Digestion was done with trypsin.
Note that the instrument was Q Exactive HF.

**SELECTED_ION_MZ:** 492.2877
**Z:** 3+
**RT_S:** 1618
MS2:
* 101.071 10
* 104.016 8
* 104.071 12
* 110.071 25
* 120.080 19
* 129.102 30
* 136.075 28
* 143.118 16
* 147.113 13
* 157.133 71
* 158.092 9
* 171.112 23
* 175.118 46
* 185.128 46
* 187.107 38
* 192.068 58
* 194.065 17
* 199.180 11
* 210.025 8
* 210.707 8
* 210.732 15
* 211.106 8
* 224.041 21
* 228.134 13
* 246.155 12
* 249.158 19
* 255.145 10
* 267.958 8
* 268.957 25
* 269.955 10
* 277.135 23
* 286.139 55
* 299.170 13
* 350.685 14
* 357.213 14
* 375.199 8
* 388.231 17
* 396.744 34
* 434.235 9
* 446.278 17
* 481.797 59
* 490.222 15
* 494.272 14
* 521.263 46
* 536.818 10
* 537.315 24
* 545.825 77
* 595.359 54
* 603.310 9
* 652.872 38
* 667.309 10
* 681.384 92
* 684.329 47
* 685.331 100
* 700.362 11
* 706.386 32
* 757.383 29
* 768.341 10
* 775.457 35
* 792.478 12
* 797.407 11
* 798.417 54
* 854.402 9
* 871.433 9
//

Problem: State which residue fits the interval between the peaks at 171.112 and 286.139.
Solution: The gap comes to 115.027. The residue that fits is aspartate (D), residue mass 115.027.

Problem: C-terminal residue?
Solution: It is arginine (R).

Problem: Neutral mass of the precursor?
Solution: With 1.00728 as the proton mass, (m/z − 1.00728) × 3 = 1473.841 Da.

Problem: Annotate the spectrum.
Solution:
ion	m/z
y13^2+	681.38
y10^2+	545.83
y9^2+	481.80
b3	286.14
y11^2+	595.36
y1	175.12
y12^2+	652.87
y7-NH3	775.46
y7^2+	396.74
y10-NH3^2+	537.32
b2	171.11
y7-NH3^2+	388.23
y8^2+	446.28
a2	143.12
internal VQA	299.17
y7	792.48
y2-NH3	255.15
Imm-Q	101.07
y1-NH3	158.09

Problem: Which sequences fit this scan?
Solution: LGDVQAVPGRPIPR
Assignment confidence: secure, 99%

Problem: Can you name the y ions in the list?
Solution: y1, y7, y8, y9, y10, y11, y12 and y13.

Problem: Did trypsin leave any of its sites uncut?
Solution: None.

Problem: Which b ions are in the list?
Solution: b2 and b3.

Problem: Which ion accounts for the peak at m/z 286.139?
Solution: m/z 286.139 corresponds to b3, i.e. the first 3 residues (LGD), charge 1+.